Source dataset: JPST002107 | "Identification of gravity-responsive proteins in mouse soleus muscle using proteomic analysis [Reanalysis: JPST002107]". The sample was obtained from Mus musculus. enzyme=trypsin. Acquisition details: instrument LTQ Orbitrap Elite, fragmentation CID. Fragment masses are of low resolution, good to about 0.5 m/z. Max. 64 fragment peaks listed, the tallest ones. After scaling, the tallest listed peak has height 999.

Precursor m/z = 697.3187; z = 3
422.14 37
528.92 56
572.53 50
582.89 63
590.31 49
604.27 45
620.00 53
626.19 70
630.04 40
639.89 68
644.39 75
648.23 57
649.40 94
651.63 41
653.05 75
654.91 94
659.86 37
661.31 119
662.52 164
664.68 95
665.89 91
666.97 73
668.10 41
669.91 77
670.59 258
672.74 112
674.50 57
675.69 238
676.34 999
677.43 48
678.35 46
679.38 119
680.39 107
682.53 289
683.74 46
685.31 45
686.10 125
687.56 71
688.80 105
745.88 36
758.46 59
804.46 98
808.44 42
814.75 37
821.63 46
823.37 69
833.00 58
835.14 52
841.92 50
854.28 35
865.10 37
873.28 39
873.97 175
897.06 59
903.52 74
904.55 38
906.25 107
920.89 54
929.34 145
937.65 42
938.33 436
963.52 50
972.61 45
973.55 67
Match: [Carbamidomethyl]-SAETEKEMATM[Oxidation]KEEFQK - favoured, 70%; else [Carbamidomethyl]-SAETEKEM[Oxidation]ATMKEEFQK - outside chance, 15%
Neutral mass: 2088.934 Da
Identified fragments (top candidate): 422.14 y3 +FQK, 808.44 y6 +KEE, 938.33 y15(2+), 804.46 a7